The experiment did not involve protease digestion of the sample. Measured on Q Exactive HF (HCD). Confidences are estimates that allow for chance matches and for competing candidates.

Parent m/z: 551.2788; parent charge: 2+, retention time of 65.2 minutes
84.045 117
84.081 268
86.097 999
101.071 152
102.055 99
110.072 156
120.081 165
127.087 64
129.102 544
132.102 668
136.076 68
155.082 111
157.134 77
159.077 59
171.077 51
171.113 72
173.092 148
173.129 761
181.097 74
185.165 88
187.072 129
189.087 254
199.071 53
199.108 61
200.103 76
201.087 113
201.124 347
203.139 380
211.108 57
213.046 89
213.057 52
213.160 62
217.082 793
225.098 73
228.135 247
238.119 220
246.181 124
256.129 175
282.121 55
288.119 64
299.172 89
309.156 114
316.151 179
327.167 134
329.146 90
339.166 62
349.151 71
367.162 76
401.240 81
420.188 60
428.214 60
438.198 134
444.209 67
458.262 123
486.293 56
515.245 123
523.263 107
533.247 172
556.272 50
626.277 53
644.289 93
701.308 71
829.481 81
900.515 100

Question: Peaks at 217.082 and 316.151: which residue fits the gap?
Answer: The match is valine (V): gap 99.069, residue mass 99.068.

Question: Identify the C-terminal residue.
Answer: Leucine or isoleucine, L/I.

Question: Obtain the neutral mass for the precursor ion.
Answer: Take the m/z, subtract 1.00728, multiply what remains by 2, and you get 1100.543 Da.

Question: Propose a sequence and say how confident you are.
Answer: SEVQAEGPTAL 0.99

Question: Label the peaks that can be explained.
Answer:
- y1, 132.10
- y2, 203.14
- y4, 401.24
- y5, 458.26
- b2, 217.08
- b3, 316.15
- b4, 444.21
- b5, 515.25
- b6, 644.29
- b7, 701.31
- b2-H2O, 199.07
- b6-H2O, 626.28
- a2, 189.09
- int GPT-H2O, 238.12
- int GPT, 256.13
- int VQA, 299.17
- int GPTA, 327.17
- int QAE, 329.15
- int EVQA, 428.21
- E-H2O immonium, 84.05
- L/I immonium, 86.10
- Q immonium, 101.07
- E immonium, 102.06

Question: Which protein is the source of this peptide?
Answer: Protein phosphatase 1 regulatory subunit 26 (PPP1R26, Q5T8A7), residues 856 to 866.

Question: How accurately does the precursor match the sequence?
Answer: Theoretical m/z 551.2748; mass error +7.3 ppm.